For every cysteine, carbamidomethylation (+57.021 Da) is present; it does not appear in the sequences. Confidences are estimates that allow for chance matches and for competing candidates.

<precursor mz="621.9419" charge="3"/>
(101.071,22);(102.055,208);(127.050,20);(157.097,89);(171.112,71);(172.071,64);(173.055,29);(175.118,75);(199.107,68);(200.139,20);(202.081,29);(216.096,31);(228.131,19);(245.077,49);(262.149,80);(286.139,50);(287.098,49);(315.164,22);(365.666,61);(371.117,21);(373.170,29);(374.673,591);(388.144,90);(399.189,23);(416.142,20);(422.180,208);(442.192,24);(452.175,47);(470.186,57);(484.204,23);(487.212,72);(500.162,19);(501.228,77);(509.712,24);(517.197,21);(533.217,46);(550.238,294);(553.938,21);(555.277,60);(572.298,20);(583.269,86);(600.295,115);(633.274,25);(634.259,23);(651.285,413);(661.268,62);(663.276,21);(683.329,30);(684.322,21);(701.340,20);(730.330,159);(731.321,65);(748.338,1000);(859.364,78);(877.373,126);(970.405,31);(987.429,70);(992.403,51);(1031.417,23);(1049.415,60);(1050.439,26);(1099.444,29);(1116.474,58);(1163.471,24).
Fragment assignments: 748.338 (y6), 374.673 (y6++), 651.285 (y5), 550.238 (y4), 102.055 (imm. E), 422.180 (y3), 730.330 (y6-H2O), 877.373 (y7), 600.295 (b6), 388.144 (int. GESN), 157.097 (b2), 583.269 (b6-NH3), 262.149 (y2), 859.364 (y7-H2O), 175.118 (y1), 487.212 (b5), 171.112 (int. PT-CO), 987.429 (b10), 199.107 (int. PT), 172.071 (int. NG), 365.666 (y6-H2O++), 1116.474 (b11), 470.186 (b5-NH3), 992.403 (y8), 286.139 (b3), 245.077 (int. DE), 287.098 (int. NGD), 533.217 (y4-NH3), 970.405 (b10-NH3), 216.096 (int. TN), 683.329 (b7-H2O), 1099.444 (b11-NH3), 173.055 (int. GD), 202.081 (int. SN), 373.170 (b4), 633.274 (y5-H2O), 1163.471 (y10), 1031.417 (y9-H2O), 634.259 (y5-NH3), 101.071 (imm. Q), 315.164 (int. SNL), 684.322 (b7-NH3), 701.340 (b7), 572.298 (a6), 200.139 (int. NL-CO), 416.142 (int. NGDE), 228.131 (int. NL)
Match: VGESNLTNGDEPTQCSR [0.99]
Mods: only the fixed ones; Elemental formula: C72H118N24O32S; Error: -1.4 ppm; Cleavages seen: 14 of 16; Observed mass: 1862.804 Da

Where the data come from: In terms of species, the sample is from Homo sapiens. Sample details: extract: whole proteome; method: triplex SILAC (light/medium/heavy), basic reversed-phase fractionation, Q Exactive; silac mix: light lenalidomide 1 uM, medium lenalidomide 10 uM, heavy DMSO; fraction: 07. The enzyme used for digestion was trypsin. The method of fragmentation was HCD.